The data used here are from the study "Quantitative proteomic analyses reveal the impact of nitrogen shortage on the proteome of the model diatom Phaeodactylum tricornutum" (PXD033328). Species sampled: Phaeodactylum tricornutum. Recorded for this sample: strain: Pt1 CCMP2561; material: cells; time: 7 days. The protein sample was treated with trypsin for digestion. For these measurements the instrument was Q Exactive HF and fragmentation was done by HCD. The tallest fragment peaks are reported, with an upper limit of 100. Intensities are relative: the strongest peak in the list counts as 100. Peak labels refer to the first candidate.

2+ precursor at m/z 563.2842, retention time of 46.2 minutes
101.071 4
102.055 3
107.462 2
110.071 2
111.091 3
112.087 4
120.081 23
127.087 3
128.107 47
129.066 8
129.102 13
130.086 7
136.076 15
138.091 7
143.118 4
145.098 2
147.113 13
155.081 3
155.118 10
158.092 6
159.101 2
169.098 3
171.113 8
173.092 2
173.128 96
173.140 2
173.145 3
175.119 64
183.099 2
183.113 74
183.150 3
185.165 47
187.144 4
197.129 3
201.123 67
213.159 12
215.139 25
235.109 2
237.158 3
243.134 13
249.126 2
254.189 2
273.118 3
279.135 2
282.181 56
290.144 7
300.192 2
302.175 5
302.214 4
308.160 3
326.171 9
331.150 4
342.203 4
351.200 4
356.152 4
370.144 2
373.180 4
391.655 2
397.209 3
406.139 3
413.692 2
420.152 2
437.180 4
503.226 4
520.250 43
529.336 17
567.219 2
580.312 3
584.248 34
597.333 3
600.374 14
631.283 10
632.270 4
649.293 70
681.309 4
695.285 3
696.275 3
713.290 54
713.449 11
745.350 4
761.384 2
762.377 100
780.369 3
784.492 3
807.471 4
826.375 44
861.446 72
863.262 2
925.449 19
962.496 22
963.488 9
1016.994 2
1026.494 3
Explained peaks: y1 +R at 175.119 | y2 +D at 290.144 | y3 +M(ox) at 437.180 | y4 +F at 584.248 | y5 +E at 713.290 | y6 +I at 826.375 | y6^2+ at 413.692 | y7 +V at 925.449 | y8 +T at 1026.494 | b2 +VT at 201.123 | b3 +V at 300.192 | y1-NH3 at 158.092 | y2-NH3 at 273.118 | y3-CH4SO at 373.180 | y3-NH3 at 420.152 | y4-CH4SO at 520.250 | y4-NH3 at 567.219 | y5-CH4SO at 649.293 | y5-H2O at 695.285 | y6-CH4SO at 762.377 | y7-CH4SO at 861.446 | y8-CH4SO at 962.496 | b2-H2O at 183.113 | b3-H2O at 282.181 | a2 at 173.128 | internal VI-CO at 185.165 | internal VI at 213.159 | internal IE-CO at 215.139 | internal IE at 243.134 | internal VIE at 342.203 | imm(E) at 102.055 | imm(R-NH3) at 112.087 | imm(F) at 120.081
Best candidate: VTVIEFM(ox)DR 99%
Theoretical neutral mass: 1124.5536 Da
Explained intensity: 75%
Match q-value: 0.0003
Residues the ladder does not order: none